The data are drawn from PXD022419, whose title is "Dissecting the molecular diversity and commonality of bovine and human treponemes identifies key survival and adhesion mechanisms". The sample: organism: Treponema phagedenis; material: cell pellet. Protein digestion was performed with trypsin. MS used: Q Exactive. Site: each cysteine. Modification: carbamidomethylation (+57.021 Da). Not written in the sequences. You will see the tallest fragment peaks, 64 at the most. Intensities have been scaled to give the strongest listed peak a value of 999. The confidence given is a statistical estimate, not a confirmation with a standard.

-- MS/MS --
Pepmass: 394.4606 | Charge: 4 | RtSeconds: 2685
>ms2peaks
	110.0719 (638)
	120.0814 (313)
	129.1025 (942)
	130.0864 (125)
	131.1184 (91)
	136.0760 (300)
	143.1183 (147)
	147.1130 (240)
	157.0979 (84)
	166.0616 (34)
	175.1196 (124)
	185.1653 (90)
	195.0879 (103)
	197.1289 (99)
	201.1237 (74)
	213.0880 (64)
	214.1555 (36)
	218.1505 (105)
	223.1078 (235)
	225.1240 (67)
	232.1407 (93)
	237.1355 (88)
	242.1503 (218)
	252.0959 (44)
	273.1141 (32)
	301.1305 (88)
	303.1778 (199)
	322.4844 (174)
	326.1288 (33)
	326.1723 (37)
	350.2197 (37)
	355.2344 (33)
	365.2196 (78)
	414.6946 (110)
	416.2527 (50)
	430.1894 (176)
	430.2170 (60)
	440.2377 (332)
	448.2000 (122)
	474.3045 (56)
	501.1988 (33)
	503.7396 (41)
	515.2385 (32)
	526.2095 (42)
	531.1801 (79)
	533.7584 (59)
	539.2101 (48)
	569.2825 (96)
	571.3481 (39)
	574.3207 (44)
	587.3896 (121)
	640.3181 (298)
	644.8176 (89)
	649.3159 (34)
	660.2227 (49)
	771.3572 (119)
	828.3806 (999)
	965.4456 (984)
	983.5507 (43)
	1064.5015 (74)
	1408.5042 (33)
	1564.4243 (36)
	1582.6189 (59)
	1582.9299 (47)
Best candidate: GVIQLVHGMAEHAGR - confident, 99%
Chemical formula: C67H111N23O19S
Calculated mass: 1573.8147 Da
Mass error: -0.9 ppm
Intensity explained: 62%
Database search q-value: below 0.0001
Neutral mass: 1573.813 Da
Order not fixed by the main ion series: G1-V2, I3-L5
Fragment matches: H immonium at 110.0719, a2 at 129.1025, b2 at 157.0979, y1 at 175.1196, int HG at 195.0879, int IQ-CO at 214.1555, y2 at 232.1407, int VH at 237.1355, int IQ at 242.1503, y3 at 303.1778, y9+++ at 322.4844, int HGM at 326.1288, int LVH at 350.2197, int IQL at 355.2344, y8++ at 414.6946, y4 at 440.2377, y5 at 569.2825, y6 at 640.3181, y12-NH3++ at 644.8176, y7 at 771.3572, y8 at 828.3806, y9 at 965.4456, y10 at 1064.5015